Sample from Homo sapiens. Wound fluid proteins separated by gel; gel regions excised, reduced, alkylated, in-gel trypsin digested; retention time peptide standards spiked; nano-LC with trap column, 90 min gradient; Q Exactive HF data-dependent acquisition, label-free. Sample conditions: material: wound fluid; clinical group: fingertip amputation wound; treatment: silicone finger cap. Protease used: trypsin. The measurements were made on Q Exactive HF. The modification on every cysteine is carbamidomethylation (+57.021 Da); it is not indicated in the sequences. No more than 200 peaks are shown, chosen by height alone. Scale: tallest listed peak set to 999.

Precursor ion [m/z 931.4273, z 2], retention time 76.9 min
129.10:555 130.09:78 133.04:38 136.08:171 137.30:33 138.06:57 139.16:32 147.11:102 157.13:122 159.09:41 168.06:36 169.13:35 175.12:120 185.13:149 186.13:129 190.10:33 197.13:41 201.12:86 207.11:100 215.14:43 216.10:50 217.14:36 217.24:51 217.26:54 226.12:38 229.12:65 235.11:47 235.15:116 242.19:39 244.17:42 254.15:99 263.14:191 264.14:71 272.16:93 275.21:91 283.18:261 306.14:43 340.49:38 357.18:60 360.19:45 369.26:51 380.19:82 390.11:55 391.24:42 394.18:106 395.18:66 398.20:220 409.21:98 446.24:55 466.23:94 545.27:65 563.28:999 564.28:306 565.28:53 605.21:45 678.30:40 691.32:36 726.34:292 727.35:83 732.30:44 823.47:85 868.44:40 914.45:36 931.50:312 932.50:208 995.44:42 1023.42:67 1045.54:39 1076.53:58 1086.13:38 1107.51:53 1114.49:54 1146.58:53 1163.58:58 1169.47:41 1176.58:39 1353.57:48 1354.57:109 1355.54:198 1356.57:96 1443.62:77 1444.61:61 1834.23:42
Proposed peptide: IASFSQNCDIYPGKDF
Estimated confidence: firm, 99%
Elemental formula: C83H120N20O27S; Monoisotopic mass: 1860.8352 Da; Precursor error: +2.6 ppm; Explained intensity: 45%; Cleavages seen: 10 of 15; Protein: Kininogen-1 (KNG1, P01042); Protein positions: 241-256; Species: Homo sapiens; Measured neutral mass: 1860.840 Da; Termini: one end was not made by the enzyme; Order taken from the database: I1-A2, Q6-N7, C8-D9, K14-F16
Annotated peaks:
563.28	y5
564.28	y5 13C
726.34	y6
283.18	int(PGK)
398.20	int(PGKD)
136.08	immonium Y
185.13	b2
157.13	a2
254.15	b3-H2O
409.21	y3
1356.57	y11
466.23	y4
272.16	b3
727.35	y6 13C
1443.62	y12
1023.42	b9
545.27	y5-H2O
1444.61	y12 13C
446.24	int(YPGK)
390.11	int(NCD)
1114.49	y9
565.28	y5 13C2
306.14	int(ASF)
244.17	a3
133.04	immonium C(cam)